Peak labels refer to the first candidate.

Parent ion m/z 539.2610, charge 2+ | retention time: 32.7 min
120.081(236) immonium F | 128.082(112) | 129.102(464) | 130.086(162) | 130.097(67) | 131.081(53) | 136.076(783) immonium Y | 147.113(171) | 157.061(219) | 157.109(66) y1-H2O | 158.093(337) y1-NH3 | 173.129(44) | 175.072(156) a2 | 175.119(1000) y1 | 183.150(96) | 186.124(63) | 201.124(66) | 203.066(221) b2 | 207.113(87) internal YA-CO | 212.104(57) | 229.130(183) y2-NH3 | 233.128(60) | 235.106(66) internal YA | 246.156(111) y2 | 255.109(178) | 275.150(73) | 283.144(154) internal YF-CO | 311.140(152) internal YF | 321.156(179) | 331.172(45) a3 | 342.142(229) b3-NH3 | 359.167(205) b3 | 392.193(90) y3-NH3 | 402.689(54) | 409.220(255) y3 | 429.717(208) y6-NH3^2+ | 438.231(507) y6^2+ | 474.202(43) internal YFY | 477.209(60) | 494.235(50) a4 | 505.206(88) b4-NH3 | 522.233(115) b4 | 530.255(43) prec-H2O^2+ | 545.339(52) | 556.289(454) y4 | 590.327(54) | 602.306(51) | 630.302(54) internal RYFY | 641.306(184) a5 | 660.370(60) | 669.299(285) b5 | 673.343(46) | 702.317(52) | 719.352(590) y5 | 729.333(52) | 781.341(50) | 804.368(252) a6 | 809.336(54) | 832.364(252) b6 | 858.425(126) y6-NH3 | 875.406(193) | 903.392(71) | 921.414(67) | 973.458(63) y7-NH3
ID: SDRYFYAR - 0.99
Modifications: none | Chemical formula: C49H68N14O14 | Theoretical neutral mass: 1076.5039 Da | Mass error: +3.2 ppm | Residues the ladder does not order: S1-D2

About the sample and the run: Proteins were cut into peptides with trypsin. Spectra from Q Exactive, fragmentation method HCD.